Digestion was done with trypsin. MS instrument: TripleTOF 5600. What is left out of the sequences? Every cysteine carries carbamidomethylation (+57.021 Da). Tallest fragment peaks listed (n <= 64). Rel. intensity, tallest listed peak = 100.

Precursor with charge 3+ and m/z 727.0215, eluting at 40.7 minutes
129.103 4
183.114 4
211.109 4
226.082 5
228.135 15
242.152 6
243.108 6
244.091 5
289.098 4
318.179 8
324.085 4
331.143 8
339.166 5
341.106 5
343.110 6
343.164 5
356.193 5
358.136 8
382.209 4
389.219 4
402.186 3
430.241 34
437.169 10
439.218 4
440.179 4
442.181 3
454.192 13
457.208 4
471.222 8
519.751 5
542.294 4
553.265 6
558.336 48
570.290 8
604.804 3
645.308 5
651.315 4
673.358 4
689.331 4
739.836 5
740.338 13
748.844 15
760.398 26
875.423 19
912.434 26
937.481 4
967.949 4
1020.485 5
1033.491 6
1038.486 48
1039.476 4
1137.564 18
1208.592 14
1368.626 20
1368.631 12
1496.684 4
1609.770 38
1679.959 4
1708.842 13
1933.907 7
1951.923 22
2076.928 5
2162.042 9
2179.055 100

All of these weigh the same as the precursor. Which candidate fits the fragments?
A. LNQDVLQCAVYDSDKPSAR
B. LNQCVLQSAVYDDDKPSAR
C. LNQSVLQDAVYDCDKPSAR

Option: A; peptide: LNQDVLQCAVYDSDKPSAR. Series b and y, matched ions: 23 for A, 10 for B and 11 for C.

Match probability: 99%
Peak labels:
211.11	b2-NH3
228.14	b2
242.15	internal LQ
243.11	internal NQ
244.09	internal QD
289.10	internal QC
331.14	internal CAV
339.17	b3-NH3
343.16	internal QDV
356.19	b3
358.14	internal NQD
430.24	y4
454.19	b4-NH3
457.21	internal NQDV
471.22	b4
519.75	y9^2
542.29	a5
553.27	b5-NH3
558.34	y5
570.29	b5
604.80	y11^2
651.32	y17^3
673.36	y6
689.33	y18^3
739.84	y13-H2O^2
740.34	y13-NH3^2
748.84	y13^2
760.40	y7
875.42	y8
912.43	y16^2
967.95	y17-NH3^2
1020.49	y9-H2O
1033.49	y18^2
1038.49	y9
1137.56	y10
1208.59	y11
1368.63	y12
1496.68	y13
1609.77	y14
1708.84	y15
1933.91	b17
1951.92	y17
2179.06	parent